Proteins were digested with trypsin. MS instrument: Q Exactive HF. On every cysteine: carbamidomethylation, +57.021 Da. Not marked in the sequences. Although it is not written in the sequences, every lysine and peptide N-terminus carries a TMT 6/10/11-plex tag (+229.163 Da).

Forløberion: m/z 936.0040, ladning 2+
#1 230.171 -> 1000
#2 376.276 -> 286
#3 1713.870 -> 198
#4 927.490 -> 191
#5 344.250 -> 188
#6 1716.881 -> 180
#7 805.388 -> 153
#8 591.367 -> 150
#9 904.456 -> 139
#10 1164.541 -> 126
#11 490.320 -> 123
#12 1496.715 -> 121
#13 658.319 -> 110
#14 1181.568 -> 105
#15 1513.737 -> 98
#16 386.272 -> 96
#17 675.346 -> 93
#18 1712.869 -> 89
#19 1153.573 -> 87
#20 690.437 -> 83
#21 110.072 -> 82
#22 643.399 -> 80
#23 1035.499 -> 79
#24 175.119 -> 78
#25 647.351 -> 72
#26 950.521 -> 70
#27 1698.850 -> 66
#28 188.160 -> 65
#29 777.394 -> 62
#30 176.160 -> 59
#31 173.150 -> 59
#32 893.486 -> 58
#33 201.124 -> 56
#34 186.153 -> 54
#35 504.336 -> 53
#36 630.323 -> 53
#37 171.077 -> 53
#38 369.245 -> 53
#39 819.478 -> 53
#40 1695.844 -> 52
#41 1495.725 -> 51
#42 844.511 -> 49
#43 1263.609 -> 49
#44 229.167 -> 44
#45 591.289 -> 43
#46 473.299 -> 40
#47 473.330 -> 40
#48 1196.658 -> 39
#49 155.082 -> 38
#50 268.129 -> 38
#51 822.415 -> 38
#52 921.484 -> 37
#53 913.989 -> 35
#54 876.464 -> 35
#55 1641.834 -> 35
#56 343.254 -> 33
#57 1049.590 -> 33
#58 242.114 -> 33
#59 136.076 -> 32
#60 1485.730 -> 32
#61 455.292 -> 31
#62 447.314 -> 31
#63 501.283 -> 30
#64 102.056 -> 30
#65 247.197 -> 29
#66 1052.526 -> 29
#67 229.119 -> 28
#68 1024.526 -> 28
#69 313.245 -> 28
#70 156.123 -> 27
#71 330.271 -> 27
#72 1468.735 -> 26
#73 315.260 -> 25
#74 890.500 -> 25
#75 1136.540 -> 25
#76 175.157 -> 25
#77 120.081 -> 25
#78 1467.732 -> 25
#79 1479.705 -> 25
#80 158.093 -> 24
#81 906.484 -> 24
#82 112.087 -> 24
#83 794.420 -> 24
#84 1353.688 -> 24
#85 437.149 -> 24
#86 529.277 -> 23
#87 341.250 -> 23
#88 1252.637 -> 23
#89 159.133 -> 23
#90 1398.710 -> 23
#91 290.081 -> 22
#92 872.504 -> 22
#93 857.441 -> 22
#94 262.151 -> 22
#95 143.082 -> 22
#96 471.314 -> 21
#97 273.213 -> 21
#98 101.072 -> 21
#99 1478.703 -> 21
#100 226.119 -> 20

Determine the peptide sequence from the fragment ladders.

From precursor m/z 936.0040 and charge 2+, the neutral mass comes to 1869.993 Da.

y ladder from the C-terminus, baseline water + proton = 19.018:
y1 376.276: +357.258 = K(+229.16)
y2 490.320: +114.044 = N
y3 591.367: +101.047 = T
y4 690.437: +99.070 = V
y5 819.478: +129.041 = E
y6 950.521: +131.043 = M
y7 1049.590: +99.069 = V
y8 1196.658: +147.068 = F
y10 1485.730: +289.072 = a gap, perhaps C(+57.02) + E
From the final y ion to the whole peptide (MH+): 385.27 = R with the terminal +229.16

Stepping through the b ions from the N-terminus, beginning from a proton (1.007):
b1 386.272: +385.265 = R with the terminal +229.16
b3 675.346: +289.074 = a gap, perhaps C(+57.02) + E
b4 822.415: +147.069 = F
b5 921.484: +99.069 = V
b6 1052.526: +131.042 = M
b7 1181.568: +129.042 = E
b ion 1495.725: +314.157 = a gap, perhaps Q + W
MH+ less water exceeds the last b ion by 357.27, corresponding to K(+229.16)

Sequence with mass gaps: R<gap 289.074>FVMEVTNK.

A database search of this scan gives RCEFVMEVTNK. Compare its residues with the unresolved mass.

289.074 Da is C[Carbamidomethyl]E, whose residues add up to 289.073.
Total: 1869.985 Da calculated, 1869.993 Da from the precursor.

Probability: 0.99
Assignments:
102.06 → immonium E
112.09 → immonium R-NH3
120.08 → immonium F
230.17 → whole tag
376.28 → y1
386.27 → b1
437.15 → internal-CEF
490.32 → y2
529.28 → b2-NH3
591.29 → b7²⁺
591.37 → y3
647.35 → a3
658.32 → b3-NH3
675.35 → b3
690.44 → y4
794.42 → a4
805.39 → b4-NH3
819.48 → y5
822.42 → b4
893.49 → a5
904.46 → b5-NH3
921.48 → b5
927.49 → precursor-NH3²⁺
950.52 → y6
1024.53 → a6
1035.50 → b6-NH3
1049.59 → y7
1052.53 → b6
1153.57 → a7
1164.54 → b7-NH3
1181.57 → b7
1196.66 → y8
1263.61 → b8-NH3
1467.73 → y10-H2O
1468.74 → y10-H2O iso1
1478.70 → b10-NH3
1479.71 → b10-NH3 iso1
1485.73 → y10
1495.73 → b10